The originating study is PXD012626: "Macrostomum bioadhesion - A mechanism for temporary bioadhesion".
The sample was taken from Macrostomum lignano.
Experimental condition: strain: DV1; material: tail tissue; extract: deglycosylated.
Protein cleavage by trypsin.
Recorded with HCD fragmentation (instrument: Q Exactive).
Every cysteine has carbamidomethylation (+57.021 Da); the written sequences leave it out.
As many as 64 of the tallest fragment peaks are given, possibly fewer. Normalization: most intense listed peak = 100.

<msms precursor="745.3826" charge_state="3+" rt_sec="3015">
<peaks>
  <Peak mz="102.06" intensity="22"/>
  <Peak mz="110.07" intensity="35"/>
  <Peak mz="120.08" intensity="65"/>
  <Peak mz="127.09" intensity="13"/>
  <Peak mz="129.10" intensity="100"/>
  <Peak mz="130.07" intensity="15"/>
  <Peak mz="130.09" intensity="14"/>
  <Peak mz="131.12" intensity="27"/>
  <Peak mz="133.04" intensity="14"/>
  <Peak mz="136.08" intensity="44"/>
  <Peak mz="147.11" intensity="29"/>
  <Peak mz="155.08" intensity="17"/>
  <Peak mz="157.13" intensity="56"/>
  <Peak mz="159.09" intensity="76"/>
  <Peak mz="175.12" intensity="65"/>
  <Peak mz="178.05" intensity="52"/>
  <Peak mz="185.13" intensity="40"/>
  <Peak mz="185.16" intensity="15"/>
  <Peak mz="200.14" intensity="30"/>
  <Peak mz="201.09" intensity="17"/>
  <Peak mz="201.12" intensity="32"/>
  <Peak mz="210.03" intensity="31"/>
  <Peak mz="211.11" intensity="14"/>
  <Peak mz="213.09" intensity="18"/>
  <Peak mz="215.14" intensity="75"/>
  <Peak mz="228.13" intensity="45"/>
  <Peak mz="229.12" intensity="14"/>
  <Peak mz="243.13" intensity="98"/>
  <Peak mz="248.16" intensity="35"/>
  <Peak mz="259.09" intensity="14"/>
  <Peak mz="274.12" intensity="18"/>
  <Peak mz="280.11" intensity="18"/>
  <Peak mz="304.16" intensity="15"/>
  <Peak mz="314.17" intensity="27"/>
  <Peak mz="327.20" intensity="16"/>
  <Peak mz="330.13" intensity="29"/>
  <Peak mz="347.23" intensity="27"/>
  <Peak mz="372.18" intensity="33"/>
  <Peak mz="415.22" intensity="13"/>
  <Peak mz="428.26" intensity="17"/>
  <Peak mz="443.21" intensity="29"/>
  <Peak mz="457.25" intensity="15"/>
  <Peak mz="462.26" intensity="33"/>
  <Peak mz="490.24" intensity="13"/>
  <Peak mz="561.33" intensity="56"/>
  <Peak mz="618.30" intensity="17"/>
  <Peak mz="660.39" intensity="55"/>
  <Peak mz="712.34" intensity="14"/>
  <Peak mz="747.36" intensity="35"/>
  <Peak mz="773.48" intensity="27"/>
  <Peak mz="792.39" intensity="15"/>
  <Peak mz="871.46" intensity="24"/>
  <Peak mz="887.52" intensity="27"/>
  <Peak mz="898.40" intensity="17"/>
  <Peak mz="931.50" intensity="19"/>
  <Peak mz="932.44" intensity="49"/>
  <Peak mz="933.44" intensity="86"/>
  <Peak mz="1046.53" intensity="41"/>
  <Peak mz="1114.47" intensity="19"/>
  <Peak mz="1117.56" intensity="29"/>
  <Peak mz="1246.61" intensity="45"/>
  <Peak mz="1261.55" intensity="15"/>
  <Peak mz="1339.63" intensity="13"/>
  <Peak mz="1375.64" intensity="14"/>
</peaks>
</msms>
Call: KIWCFGPDTNGANLVVDVTK
Conf.: confident, 99%
Next best: none in contention
Mods: only the fixed ones
Precursor mass error: +2.6 ppm
Matched intensity: 33%
Bond coverage: 10 of 19
Residues the ladder does not order: K1-W3, C4-G6, P7-A12
Explained peaks:
147.11: y1
248.16: y2
347.23: y3
462.26: y4
561.33: y5
660.39: y6
773.48: y7
887.52: y8
428.26: b3
792.39: b6
129.10: y1-H2O
130.09: y1-NH3
1117.56: precursor++
314.17: internal VVD
327.20: internal NLV
415.22: internal VDVT
120.08: imm F
133.04: imm C(cam)
159.09: imm W
Likely co-fragmented peptide: IEEALWQQWER, charge 2, m/z 744.37; its peaks: y1 175.12, b2 243.13, y2 304.16, b3 372.18, b4 443.21, y3 490.24, y4 618.30, y6 932.44